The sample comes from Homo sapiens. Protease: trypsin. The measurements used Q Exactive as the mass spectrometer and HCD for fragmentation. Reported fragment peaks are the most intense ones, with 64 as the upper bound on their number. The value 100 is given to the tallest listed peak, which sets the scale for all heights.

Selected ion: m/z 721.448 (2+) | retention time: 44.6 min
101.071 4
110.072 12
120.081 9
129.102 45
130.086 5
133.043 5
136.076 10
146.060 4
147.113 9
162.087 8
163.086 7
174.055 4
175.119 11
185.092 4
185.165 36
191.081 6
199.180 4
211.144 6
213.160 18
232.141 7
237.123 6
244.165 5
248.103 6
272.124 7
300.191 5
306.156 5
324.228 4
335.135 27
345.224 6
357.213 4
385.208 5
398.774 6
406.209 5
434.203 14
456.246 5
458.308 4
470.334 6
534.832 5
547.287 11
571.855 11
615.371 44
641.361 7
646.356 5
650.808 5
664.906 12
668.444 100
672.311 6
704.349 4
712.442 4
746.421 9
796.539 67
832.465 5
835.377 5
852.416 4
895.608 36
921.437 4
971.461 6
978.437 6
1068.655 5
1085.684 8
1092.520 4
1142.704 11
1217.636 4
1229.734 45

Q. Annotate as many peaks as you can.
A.
175.12  y1 +R
232.14  y2 +G
345.22  y3 +I
458.31  y4 +I
668.44  y6 +PI
796.54  y7 +K
398.77  y7²⁺
895.61  y8 +V
1085.68  y9 +W(kyn)
1142.70  y10 +G
571.86  y10²⁺
1229.73  y11 +S
615.37  y11²⁺
664.91  y12²⁺ +V
213.16  b2 +LV
300.19  b3 +S
357.21  b4 +G
547.29  b5 +W(kyn)
646.36  b6 +V
1068.66  y9-NH3
534.83  y9-NH3²⁺
185.17  a2
712.44  prec-H2O²⁺
211.14  PI internal
248.10  GW(kyn) internal
324.23  PII internal
335.14  SGW(kyn) internal
434.20  VSGW(kyn) internal

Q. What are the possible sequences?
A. LVSGW(kyn)VKPIIIGR
Posterior probability: 90%

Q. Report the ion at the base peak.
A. For m/z 668.444, the assignment is y6: the last 6 residues (PIIIGR), charge 1+.

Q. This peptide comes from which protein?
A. Isocitrate dehydrogenase [NADP] cytoplasmic (IDH1, O75874), residues 120 to 132.

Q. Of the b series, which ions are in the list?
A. b2, b3, b4, b5 and b6.

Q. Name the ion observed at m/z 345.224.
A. The identity of the m/z 345.224 peak is y3: the last 3 residues (IGR), charge 1+.